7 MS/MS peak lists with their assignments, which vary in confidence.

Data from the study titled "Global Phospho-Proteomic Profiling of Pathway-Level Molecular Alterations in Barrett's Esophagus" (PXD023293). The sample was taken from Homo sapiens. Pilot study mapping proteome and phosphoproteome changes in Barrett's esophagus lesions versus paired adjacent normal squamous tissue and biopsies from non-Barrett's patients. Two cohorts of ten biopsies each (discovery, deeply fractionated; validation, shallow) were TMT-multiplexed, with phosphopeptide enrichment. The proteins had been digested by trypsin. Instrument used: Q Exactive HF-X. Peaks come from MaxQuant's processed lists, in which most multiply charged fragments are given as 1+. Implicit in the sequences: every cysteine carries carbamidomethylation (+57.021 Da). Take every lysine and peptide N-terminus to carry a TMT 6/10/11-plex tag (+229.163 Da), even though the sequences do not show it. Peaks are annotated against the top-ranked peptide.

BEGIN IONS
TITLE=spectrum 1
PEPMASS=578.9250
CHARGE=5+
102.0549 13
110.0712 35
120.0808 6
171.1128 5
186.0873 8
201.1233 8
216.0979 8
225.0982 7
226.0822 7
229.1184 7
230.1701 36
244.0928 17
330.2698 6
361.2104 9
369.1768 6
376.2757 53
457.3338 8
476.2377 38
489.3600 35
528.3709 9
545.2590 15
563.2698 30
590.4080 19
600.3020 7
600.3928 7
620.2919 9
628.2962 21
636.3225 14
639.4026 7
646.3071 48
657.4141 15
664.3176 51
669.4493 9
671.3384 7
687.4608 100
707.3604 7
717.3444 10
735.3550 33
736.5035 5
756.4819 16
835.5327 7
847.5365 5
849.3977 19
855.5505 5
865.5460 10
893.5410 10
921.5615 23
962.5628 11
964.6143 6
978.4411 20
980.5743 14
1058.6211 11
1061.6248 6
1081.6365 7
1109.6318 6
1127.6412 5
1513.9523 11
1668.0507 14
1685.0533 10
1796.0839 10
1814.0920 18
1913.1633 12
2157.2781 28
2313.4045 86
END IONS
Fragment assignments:
* 376.2757 = y1 +K
* 489.3600 = y2 +L
* 590.4080 = y3 +T
* 687.4608 = y4 +P
* 921.5615 = y6 +SF
* 1058.6211 = y7 +H
* 1685.0533 = y11
* 1814.0920 = y12 +E
* 1913.1633 = y13 +V
* 361.2104 = b1 +M
* 476.2377 = b2 +D
* 563.2698 = b3 +S
* 664.3176 = b4 +T
* 735.3550 = b5 +A
* 849.3977 = b6 +N
* 978.4411 = b7 +E
* 669.4493 = y4-H2O
* 1796.0839 = y12-H2O
* 545.2590 = b3-H2O
* 646.3071 = b4-H2O
* 717.3444 = b5-H2O
* 636.3225 = a4
* 707.3604 = a5
* 171.1128 = int AV
* 186.0873 = int AN
* 201.1233 = int EV-CO
* 216.0979 = int NE-CO
* 225.0982 = int HS
* 226.0822 = int NE-H2O
* 229.1184 = int EV
* 244.0928 = int NE
* 457.3338 = int VK
* 528.3709 = int AVK
* 657.4141 = int EAVK
* 102.0549 = imm E
* 110.0712 = imm H
* 120.0808 = imm F
* 230.1701 = intact tag
Candidate: MDSTANEVEAVKVHSFPTLK (prob. 99%)
Precursor mass error: +0.3 ppm | From protein: Protein disulfide-isomerase (P4HB, P07237) | Species: Homo sapiens | Neutral mass: 2889.589 Da | Order not shown by the fragments: A10-V13, S15-F16

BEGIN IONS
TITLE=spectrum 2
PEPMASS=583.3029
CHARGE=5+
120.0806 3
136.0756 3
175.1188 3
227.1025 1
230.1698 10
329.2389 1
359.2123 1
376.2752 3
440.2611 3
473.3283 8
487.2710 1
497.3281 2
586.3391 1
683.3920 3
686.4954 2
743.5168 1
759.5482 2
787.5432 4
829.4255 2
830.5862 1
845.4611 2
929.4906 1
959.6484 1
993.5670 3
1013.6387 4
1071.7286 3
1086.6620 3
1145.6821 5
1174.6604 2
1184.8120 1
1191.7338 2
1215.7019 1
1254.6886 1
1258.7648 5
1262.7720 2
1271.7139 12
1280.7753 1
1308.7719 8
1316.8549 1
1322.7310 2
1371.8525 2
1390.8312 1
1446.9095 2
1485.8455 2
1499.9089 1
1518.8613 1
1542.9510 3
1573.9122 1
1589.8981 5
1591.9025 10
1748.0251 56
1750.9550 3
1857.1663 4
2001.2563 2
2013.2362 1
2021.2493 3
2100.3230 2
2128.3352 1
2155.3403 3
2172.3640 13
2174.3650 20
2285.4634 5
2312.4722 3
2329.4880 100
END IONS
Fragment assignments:
* 376.2752 = y1 +K
* 993.5670 = y7
* 1322.7310 = y10 +ELS
* 497.3281 = b3 +APV
* 120.0806 = imm F
* 230.1698 = intact tag
Candidate: APVPSTCSSTFPEELSPPSHQAK (prob. 60%)
Neutral mass: 2911.478 Da

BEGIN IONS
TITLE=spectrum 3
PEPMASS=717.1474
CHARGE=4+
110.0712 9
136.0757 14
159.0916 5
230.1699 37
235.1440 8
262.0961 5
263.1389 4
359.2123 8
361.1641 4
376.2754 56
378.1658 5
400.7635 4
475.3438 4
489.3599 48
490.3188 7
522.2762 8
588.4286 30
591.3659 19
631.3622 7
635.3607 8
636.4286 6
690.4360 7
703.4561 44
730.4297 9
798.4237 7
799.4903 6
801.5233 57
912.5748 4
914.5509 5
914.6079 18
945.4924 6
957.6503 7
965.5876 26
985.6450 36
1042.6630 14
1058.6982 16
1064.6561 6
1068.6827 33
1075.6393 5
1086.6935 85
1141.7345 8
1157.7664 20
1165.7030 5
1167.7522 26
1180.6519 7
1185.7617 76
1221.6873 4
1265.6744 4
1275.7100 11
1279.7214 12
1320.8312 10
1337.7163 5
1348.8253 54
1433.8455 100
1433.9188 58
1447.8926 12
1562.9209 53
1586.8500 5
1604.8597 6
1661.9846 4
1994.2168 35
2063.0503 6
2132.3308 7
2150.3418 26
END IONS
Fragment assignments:
* 376.2754 = y1 +K
* 490.3188 = y2 +N
* 591.3659 = y3 +T
* 690.4360 = y4 +V
* 1075.6393 = y8
* 631.3622 = b4
* 730.4297 = b5 +V
* 914.5509 = b7 +IA
* 1180.6519 = b9 +HE
* 1604.8597 = b13
* 2063.0503 = b17
* 1586.8500 = b13-H2O
* 110.0712 = imm H
* 159.0916 = imm W
* 230.1699 = intact tag
Candidate: SLSNVIAHEISHSWTGNLVTNK (prob. 90%)
Precursor mass error: +1.9 ppm | From protein: Leukotriene A-4 hydrolase (LTA4H, P09960) | Species: Homo sapiens | Neutral mass: 2864.560 Da | Order not shown by the fragments: S1-N4, I6-A7, H8-E9, I10-S13, T15-N17

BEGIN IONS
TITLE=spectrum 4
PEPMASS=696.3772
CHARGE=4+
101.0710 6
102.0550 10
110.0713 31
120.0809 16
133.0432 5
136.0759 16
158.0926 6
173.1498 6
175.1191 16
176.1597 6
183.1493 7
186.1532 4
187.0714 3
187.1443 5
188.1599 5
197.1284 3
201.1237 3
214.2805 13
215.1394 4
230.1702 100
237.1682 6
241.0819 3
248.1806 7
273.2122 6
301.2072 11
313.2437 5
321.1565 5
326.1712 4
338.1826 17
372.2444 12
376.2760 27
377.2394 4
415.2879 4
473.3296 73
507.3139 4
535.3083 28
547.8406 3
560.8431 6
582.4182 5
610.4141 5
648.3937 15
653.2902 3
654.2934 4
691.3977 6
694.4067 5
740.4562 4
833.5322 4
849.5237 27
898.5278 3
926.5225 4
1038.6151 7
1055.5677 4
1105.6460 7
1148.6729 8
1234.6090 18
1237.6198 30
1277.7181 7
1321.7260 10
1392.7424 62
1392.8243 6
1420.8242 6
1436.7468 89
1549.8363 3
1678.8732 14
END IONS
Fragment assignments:
* 376.2760 = y1 +K
* 473.3296 = y2 +P
* 237.1682 = y2^2
* 301.2072 = b1 +A
* 1105.6460 = b6
* 1321.7260 = b8 +SE
* 1436.7468 = b9 +D
* 1549.8363 = b10 +I
* 1678.8732 = b11 +E
* 273.2122 = a1
* 102.0550 = imm E
* 133.0432 = imm C(cam)
* 230.1702 = intact tag
Candidate: ASSKICSEDIECSGLTIPK (prob. 90%)
Precursor mass error: -2.3 ppm | From protein: Plakophilin-1 (PKP1, Q13835) | Species: Homo sapiens | Neutral mass: 2781.480 Da | Order not shown by the fragments: S2-C6, S7-E8, C12-I17

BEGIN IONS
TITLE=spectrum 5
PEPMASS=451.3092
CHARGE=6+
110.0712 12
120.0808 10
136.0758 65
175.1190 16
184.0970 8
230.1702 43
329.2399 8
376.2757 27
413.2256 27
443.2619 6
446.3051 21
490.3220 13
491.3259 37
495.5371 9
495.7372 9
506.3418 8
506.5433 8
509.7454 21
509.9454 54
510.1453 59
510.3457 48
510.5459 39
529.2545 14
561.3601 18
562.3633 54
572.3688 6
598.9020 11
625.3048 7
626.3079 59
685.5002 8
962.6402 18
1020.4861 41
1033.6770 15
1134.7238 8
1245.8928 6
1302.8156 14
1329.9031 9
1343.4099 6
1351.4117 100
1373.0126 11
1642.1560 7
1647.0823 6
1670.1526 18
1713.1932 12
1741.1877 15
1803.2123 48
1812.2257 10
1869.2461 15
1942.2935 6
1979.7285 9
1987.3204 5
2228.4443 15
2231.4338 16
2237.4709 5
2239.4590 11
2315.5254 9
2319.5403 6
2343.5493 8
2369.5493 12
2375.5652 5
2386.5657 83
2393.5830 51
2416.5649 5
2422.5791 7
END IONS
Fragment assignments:
* 376.2757 = y1 +K
* 446.3051 = y4^2 +GTK
* 962.6402 = y5 +A
* 1033.6770 = y6 +A
* 1134.7238 = y7 +T
* 1302.8156 = y9 +PA
* 1670.1526 = b7
* 1741.1877 = b8 +A
* 1812.2257 = b9 +A
* 1869.2461 = b10 +G
* 1642.1560 = a7
* 1713.1932 = a8
* 230.1702 = intact tag
Candidate: KVKKPATAAGTKK (prob. 90%)
Precursor mass error: -0.3 ppm | From protein: Histone H1.3 (H1-3, P16402) | Species: Homo sapiens | Neutral mass: 2701.812 Da | Order not shown by the fragments: K1-K4, P5-A6, T11-K12

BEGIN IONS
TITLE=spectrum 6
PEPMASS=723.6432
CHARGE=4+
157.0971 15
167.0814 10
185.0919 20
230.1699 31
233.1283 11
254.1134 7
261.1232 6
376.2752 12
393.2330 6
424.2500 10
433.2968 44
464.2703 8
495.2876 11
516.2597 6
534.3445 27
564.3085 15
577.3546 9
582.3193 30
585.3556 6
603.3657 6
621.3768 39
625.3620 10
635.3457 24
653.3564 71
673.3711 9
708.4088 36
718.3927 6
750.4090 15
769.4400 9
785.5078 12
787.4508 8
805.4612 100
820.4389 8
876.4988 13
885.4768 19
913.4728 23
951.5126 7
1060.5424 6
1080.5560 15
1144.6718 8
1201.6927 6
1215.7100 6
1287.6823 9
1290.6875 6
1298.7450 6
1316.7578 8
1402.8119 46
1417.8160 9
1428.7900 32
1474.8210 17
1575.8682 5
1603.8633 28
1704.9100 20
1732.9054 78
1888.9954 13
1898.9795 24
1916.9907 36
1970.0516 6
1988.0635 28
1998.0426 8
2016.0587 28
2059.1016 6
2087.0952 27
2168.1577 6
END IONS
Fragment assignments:
* 376.2752 = y1 +K
* 433.2968 = y2 +G
* 534.3445 = y3 +T
* 621.3768 = y4 +S
* 708.4088 = y5 +S
* 805.4612 = y6 +P
* 876.4988 = y7 +A
* 424.2500 = b2 +GH
* 495.2876 = b3 +A
* 582.3193 = b4 +S
* 653.3564 = b5 +A
* 750.4090 = b6 +P
* 913.4728 = b7 +Y
* 1060.5424 = b8 +F
* 1474.8210 = b10 +GK
* 1603.8633 = b11 +E
* 1732.9054 = b12 +E
* 1916.9907 = b14 +PS
* 2016.0587 = b15 +V
* 2087.0952 = b16 +A
* 603.3657 = y4-H2O
* 787.4508 = y6-H2O
* 564.3085 = b4-H2O
* 635.3457 = b5-H2O
* 1898.9795 = b14-H2O
* 1998.0426 = b15-H2O
* 625.3620 = a5
* 885.4768 = a7
* 1575.8682 = a11
* 1704.9100 = a12
* 1888.9954 = a14
* 1988.0635 = a15
* 2059.1016 = a16
* 157.0971 = int PS-CO
* 167.0814 = int PS-H2O
* 185.0919 = int PS
* 233.1283 = int PY-CO
* 261.1232 = int PY
* 673.3711 = int GKEE
* 951.5126 = int PYFGKE
* 230.1699 = intact tag
Candidate: GHASAPYFGKEEPSVAPSSTGK (prob. 99%)
Precursor mass error: +0.1 ppm | From protein: NADH dehydrogenase [ubiquinone] 1 alpha subcomplex assembly factor 2 (NDUFAF2, Q8N183) | Species: Homo sapiens | Neutral mass: 2890.544 Da | Order not shown by the fragments: G1-H2, G9-K10, P13-S14

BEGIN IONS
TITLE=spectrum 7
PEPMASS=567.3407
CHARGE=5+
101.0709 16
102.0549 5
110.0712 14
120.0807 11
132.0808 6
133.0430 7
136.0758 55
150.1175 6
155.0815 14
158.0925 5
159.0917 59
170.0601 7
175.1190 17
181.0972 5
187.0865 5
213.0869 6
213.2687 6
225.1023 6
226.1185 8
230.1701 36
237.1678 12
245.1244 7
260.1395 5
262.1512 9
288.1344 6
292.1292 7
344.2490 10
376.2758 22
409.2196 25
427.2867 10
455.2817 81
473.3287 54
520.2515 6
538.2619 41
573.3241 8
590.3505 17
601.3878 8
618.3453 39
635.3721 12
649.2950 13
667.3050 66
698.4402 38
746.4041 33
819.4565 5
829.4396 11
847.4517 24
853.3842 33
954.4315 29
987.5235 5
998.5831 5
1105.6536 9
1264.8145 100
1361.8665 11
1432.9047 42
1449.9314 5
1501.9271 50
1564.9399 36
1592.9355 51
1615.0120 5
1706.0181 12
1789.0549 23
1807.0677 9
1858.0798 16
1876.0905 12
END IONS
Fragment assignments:
* 376.2758 = y1 +K
* 473.3287 = y2 +P
* 237.1678 = y2^2
* 601.3878 = y4 +GA
* 698.4402 = y5 +P
* 1264.8145 = b7
* 1361.8665 = b8 +P
* 1432.9047 = b9 +A
* 1592.9355 = b10 +C
* 1706.0181 = b11 +I
* 1807.0677 = b12 +T
* 1789.0549 = b12-H2O
* 1876.0905 = b13-H2O
* 1564.9399 = a10
* 226.1185 = int PGA
* 101.0709 = imm Q
* 133.0430 = imm C(cam)
* 230.1701 = intact tag
Candidate: RPKPLVDPACITSIQPGAPK (prob. 99%)
Precursor mass error: +0.3 ppm | From protein: Serine/threonine-protein kinase PAK 4 (PAK4, O96013) | Species: Homo sapiens | Neutral mass: 2831.667 Da | Order not shown by the fragments: R1-D7, S13-Q15, G17-A18